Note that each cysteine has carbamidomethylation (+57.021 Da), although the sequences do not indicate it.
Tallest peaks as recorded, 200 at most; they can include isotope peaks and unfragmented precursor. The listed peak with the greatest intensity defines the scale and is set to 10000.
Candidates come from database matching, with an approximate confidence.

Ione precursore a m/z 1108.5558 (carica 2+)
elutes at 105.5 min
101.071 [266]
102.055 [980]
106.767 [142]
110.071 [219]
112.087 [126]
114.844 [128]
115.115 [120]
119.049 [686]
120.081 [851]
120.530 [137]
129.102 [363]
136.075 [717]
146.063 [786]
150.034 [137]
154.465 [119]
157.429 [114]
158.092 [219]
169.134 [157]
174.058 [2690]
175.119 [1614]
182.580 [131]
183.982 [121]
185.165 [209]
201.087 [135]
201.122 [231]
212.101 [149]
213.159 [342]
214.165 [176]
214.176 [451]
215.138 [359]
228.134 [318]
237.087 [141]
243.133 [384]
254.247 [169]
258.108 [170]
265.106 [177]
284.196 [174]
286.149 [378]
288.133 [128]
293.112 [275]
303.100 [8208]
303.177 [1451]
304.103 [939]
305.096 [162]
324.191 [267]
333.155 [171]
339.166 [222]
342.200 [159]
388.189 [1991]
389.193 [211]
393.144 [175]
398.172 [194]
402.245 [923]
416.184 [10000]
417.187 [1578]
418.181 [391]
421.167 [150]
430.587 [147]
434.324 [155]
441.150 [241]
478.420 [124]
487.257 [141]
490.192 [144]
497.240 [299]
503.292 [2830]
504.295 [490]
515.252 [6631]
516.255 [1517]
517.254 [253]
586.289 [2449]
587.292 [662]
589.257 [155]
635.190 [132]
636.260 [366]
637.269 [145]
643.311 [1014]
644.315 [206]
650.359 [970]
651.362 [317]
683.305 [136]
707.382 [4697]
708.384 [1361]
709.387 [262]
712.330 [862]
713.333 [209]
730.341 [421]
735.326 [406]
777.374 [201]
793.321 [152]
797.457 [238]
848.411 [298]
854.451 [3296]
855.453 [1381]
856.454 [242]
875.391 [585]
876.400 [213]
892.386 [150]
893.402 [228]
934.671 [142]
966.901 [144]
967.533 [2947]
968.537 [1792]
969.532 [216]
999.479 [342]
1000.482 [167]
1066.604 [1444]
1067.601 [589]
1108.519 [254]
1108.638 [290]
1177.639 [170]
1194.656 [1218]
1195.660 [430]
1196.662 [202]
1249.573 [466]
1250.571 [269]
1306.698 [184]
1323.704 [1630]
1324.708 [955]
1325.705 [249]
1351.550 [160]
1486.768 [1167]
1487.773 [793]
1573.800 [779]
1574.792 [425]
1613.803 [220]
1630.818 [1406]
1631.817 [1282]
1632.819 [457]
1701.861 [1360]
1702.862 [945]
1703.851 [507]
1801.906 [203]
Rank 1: (+42.01)-MELVAGSYEQVLFGFTVQR (confident, 99%)
PTMs: acetylation on the N-terminus | Elemental formula: C101H154N24O30S | Explained intensity: 90% | Bond coverage: 18 of 18 | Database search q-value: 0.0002 | Protein: p21-activated protein kinase-interacting protein 1 (Pak1ip1, Q9DCE5) | Taxon: Mus musculus | Order not shown by the fragments: none
Peak identities: [(416.184, "b3"), (303.100, "b2"), (515.252, "b4"), (707.382, "y6"), (854.451, "y7"), (967.533, "y8"), (503.292, "y4"), (174.058, "b1"), (586.289, "b5"), (388.189, "a3"), (968.537, "y8 isotope"), (1323.704, "y11"), (175.119, "y1"), (417.187, "b3 isotope"), (516.255, "b4 isotope"), (303.177, "y2"), (1066.604, "y9"), (1630.818, "y14"), (855.453, "y7 isotope"), (708.384, "y6 isotope"), (1701.861, "y15"), (1631.817, "y14 isotope"), (1194.656, "y10"), (1486.768, "y12"), (643.311, "b6"), (102.055, "immonium E"), (650.359, "y5"), (1324.708, "y11 isotope"), (1702.862, "y15 isotope"), (304.103, "b2 isotope"), (402.245, "y3"), (712.330, "b7-H2O"), (120.081, "immonium F"), (1487.773, "y12 isotope"), (146.063, "a1"), (1573.800, "y13"), (136.075, "immonium Y"), (587.292, "b5 isotope"), (1067.601, "y9 isotope"), (875.391, "b8-H2O"), (1703.851, "y15 2nd isotope"), (504.295, "y4 isotope"), (1249.573, "b11"), (1632.819, "y14 2nd isotope"), (1195.660, "y10 isotope"), (1574.792, "y13 isotope"), (730.341, "b7"), (243.133, "int(EL)"), (286.149, "y2-NH3"), (215.138, "int(EL-CO)"), (213.159, "int(LV)"), (228.134, "int(QV)"), (651.362, "y5 isotope"), (497.240, "b4-H2O"), (293.112, "int(YE)"), (1250.571, "b11 isotope"), (324.191, "int(ELV-H2O)"), (101.071, "immonium Q"), (709.387, "y6 2nd isotope"), (517.254, "b4 2nd isotope"), (1325.705, "y11 2nd isotope"), (856.454, "y7 2nd isotope"), (201.122, "int(TV)"), (893.402, "b8"), (1613.803, "y14-NH3"), (158.092, "y1-NH3"), (969.532, "y8 2nd isotope"), (876.400, "b8-H2O isotope"), (389.193, "a3 isotope"), (185.165, "int(LV-CO)"), (713.333, "b7-H2O isotope"), (644.315, "b6 isotope"), (1196.662, "y10 2nd isotope"), (398.172, "b3-H2O"), (284.196, "int(LVA)"), (1177.639, "y10-NH3"), (258.108, "int(EQ)"), (342.200, "int(ELV)"), (487.257, "a4"), (112.087, "immonium R-NH3")]

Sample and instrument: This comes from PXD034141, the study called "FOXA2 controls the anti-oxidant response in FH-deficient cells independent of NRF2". Material from Mus musculus was analysed. The sample: strain: Fh1-/- clone 1 cell line; material: cells; genotype: Fh1 knockout; time: 48 hours culture; extract: RIME immunoprecipitation, on-bead tryptic digest. The enzyme used for digestion was trypsin. Data were collected with HCD fragmentation on Q Exactive HF.